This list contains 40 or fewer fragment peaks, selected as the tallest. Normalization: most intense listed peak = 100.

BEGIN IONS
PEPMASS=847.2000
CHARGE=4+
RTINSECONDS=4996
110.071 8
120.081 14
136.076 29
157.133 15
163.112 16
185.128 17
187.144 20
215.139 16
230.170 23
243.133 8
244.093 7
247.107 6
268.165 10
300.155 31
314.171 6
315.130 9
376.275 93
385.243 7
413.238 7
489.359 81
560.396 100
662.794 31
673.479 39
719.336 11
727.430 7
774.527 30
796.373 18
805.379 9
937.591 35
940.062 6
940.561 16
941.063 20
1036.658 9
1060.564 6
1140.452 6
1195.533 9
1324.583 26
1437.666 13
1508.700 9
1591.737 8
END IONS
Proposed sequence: LADLMEQHQEELATIEALDAGAVYTLALK[TMT6plex]
Certainty: near certain, 99%
Modified residues: a TMT 6/10/11-plex tag on K29 | Molecular formula: C147[13C]4H246N35[15N]O49S | Monoisotopic mass: 3384.7690 Da | Mass error: +0.6 ppm | Intensity explained: 87% | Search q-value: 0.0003 | Neutral mass: 3384.771 Da | Stretches of unproven order: L1-A2, M5-E10, I15-A22
Peak assignments: 110.07 (imm. H) | 136.08 (imm. Y) | 157.13 (a2) | 185.13 (b2) | 187.14 (int TI-CO) | 215.14 (int TI) | 230.17 (cleaved tag) | 243.13 (int EL) | 244.09 (int DAG) | 300.16 (b3) | 314.17 (int ELA) | 315.13 (int DAGA) | 376.28 (y1) | 385.24 (a4) | 413.24 (b4) | 489.36 (y2) | 560.40 (y3) | 662.79 (b11++) | 673.48 (y4) | 719.34 (b12++) | 774.53 (y5) | 796.37 (b14-H2O++) | 805.38 (b14++) | 937.59 (y6) | 1036.66 (y7) | 1195.53 (b10) | 1324.58 (b11) | 1437.67 (b12) | 1508.70 (b13) | 1591.74 (b14-H2O)

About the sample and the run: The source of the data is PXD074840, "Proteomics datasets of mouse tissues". Sample from Mus musculus. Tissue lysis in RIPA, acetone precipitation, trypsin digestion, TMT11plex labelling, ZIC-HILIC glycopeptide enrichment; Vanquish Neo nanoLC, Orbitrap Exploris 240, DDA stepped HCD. The sample: strain: C57BL/6N; sex: male and female mixed in TMT set. Protease used: trypsin. Fragment spectra were generated by HCD and measured on Orbitrap Exploris 240.